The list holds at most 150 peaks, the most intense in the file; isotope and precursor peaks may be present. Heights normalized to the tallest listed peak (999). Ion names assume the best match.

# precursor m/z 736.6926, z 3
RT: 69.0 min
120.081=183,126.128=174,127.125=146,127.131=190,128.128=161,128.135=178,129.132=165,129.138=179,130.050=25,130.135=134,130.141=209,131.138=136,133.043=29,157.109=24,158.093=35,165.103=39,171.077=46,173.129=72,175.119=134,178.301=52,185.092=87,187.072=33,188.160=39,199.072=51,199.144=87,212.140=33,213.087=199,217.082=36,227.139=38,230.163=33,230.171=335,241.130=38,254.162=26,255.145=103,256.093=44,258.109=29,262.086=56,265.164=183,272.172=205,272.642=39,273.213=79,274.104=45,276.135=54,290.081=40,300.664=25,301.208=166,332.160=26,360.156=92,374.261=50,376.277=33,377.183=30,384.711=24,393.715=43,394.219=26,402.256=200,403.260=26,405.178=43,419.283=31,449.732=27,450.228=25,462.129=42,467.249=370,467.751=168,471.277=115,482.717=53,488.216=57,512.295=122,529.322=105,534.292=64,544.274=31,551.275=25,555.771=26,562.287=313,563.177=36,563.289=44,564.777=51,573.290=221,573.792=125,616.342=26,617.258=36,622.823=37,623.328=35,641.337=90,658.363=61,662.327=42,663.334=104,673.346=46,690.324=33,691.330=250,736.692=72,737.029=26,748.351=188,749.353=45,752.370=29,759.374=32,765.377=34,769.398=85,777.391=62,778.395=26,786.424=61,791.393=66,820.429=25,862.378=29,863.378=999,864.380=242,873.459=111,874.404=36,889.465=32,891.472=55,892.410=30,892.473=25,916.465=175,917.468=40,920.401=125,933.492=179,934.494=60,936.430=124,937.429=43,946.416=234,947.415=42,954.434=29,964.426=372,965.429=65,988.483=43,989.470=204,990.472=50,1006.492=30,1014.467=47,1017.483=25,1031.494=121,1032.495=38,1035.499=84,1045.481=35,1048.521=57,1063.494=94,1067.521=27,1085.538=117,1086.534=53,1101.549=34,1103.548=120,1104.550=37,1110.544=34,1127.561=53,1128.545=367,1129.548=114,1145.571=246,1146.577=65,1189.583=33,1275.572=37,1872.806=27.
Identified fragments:
175.119	y1
272.172	y2
529.322	y4
265.164	y4²⁺
658.363	y5
786.424	y6
393.715	y6²⁺
933.492	y7
467.249	y7²⁺
1048.521	y8
1145.571	y9
573.290	y9²⁺
622.823	y10²⁺
673.346	y11²⁺
759.374	y13²⁺
954.434	y16²⁺
301.208	b1
402.256	b2
562.287	b3
691.330	b4
748.351	b5
863.378	b6
964.426	b7
1063.494	b8
1275.572	b10
1017.483	b16²⁺
157.109	y1-H2O
158.093	y1-NH3
254.162	y2-H2O
255.145	y2-NH3
512.295	y4-NH3
641.337	y5-NH3
769.398	y6-NH3
384.711	y6-H2O²⁺
916.465	y7-NH3
1031.494	y8-NH3
1127.561	y9-H2O
1128.545	y9-NH3
564.777	y9-NH3²⁺
544.274	b3-H2O
946.416	b7-H2O
1045.481	b8-H2O
273.213	a1
374.261	a2
534.292	a3
663.334	a4
936.430	a7
1035.499	a8
736.692	p³⁺
185.092	int(PD-CO)
187.072	int(EG)
199.072	int(DT-H2O)
213.087	int(PD)
217.082	int(DT)
256.093	int(GDT-H2O)
258.109	int(QE)
262.086	int(TC[Carbamidomethyl])
274.104	int(GDT)
276.135	int(FQ)
290.081	int(C[Carbamidomethyl]E)
360.156	int(PDF)
405.178	int(FQE)
462.129	int(C[Carbamidomethyl]EGD)
488.216	int(PDFQ)
617.258	int(PDFQE)
120.081	Imm-F
133.043	Imm-C(cam)
230.171	cleaved tag
126.128	reporter ion
127.125	reporter ion
127.131	reporter ion
128.128	reporter ion
128.135	reporter ion
129.132	reporter ion
129.138	reporter ion
130.135	reporter ion
130.141	reporter ion
131.138	reporter ion
394.219	y6²⁺ M+1
403.260	b2 M+1
467.751	y7²⁺ M+1
563.289	b3 M+1
573.792	y9²⁺ M+1
623.328	y10²⁺ M+1
737.029	p³⁺ M+1
749.353	b5 M+1
864.380	b6 M+1
917.468	y7-NH3 M+1
934.494	y7 M+1
937.429	a7 M+1
947.415	b7-H2O M+1
965.429	b7 M+1
1032.495	y8-NH3 M+1
1129.548	y9-NH3 M+1
1146.577	y9 M+1
Proposed peptide: [TMT6plex]-ATC[Carbamidomethyl]EGDTVPDFQETRPR, probability 99%
Chemical formula: C89[13C]4H147N26[15N]O33S
Calculated mass: 2207.0480 Da
Share of listed intensity explained: 81%
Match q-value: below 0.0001
Organism: Mus musculus
Observed mass: 2207.056 Da

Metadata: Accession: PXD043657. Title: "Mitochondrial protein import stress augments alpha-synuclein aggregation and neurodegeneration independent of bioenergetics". The biological material was derived from Mus musculus. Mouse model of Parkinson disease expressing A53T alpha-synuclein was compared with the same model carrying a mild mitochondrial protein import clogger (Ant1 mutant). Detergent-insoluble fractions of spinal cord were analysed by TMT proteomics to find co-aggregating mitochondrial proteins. The sample: material: spinal cord, Triton X-100 insoluble fraction; extract: 0.5% Triton X-100 insoluble fraction. The digestion used trypsin. The spectra were recorded on Orbitrap Fusion Lumos.